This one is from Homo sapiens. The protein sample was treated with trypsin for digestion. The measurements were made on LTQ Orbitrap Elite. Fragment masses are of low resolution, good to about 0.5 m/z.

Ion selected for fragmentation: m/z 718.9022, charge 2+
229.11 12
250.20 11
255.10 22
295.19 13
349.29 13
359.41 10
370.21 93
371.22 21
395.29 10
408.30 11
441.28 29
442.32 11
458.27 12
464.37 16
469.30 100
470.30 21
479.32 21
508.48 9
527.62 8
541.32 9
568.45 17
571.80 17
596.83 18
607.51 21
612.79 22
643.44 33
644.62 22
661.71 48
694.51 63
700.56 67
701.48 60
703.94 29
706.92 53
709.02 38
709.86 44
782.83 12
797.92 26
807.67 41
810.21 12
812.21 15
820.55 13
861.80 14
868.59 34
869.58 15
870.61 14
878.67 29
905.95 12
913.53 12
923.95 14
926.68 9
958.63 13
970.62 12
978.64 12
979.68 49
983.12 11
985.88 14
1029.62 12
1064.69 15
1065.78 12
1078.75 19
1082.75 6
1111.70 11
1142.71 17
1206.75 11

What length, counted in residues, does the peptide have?
14 residues in total.

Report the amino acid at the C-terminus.
Arginine (R)

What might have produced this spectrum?
- VMGAVTALSQALNR(+6.02) (99%)

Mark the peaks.
y2	295.19
b4	359.41
y3	408.30
b5	458.27
y4	479.32
b6-H2O	541.32
y5	607.51
y6	694.51
prec-H2O++	709.86
y7	807.67
y8	878.67
b10	958.63
y9	979.68
b11	1029.62
y10	1078.75
b12	1142.71
y12	1206.75